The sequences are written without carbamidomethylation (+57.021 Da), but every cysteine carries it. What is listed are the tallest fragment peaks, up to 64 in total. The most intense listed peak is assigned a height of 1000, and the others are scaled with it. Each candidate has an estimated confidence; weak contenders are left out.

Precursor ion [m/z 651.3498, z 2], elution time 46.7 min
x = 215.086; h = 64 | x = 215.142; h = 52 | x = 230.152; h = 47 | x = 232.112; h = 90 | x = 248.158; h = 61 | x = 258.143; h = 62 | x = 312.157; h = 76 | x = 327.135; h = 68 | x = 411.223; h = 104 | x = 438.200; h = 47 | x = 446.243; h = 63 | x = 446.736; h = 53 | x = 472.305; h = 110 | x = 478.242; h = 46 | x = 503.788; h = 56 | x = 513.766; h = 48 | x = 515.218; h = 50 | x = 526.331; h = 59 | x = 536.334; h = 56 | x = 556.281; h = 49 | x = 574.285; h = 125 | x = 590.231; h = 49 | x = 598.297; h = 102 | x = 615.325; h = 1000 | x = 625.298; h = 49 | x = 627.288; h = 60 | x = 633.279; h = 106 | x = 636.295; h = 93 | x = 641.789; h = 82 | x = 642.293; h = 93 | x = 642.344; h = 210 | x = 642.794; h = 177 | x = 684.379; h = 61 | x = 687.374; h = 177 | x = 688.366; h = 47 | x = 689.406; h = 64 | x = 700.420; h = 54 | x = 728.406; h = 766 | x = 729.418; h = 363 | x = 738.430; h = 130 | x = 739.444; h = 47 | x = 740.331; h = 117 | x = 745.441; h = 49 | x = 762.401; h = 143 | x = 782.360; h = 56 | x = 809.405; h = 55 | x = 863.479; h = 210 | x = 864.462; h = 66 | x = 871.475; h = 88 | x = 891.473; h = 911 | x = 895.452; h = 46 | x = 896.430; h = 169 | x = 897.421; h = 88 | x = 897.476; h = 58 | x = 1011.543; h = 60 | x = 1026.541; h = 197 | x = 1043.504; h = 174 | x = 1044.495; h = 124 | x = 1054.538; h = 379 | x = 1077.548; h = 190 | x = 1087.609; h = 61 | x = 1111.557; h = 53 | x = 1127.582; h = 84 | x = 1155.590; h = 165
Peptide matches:
- RFPVDIYYTK (prob. 0.99)
Theoretical neutral mass: 1300.6816 Da
Mass error: +2.7 ppm
Bonds covered: 5 of 9
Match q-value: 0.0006
Measured neutral mass: 1300.685 Da
Order not fixed by the main ion series: R1-D5
Labelled peaks: 248.158 y2, 411.223 y3, 574.285 y4, 687.374 y5, 615.325 b5, 728.406 b6, 891.473 b7, 446.243 b7++, 1054.538 b8, 1155.590 b9, 230.152 y2-H2O, 556.281 y4-H2O, 1127.582 y9-H2O, 598.297 b5-NH3, 863.479 a7, 1026.541 a8, 642.344 parent-H2O++, 312.157 int(PVD), 327.135 int(YY)

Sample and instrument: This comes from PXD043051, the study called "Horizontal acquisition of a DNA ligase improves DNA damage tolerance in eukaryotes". Sample source (organism): Adineta vaga. Recorded for this sample: material: whole animal soluble protein extract. Enzyme: trypsin. The mass spectrometer used for acquisition was timsTOF Pro.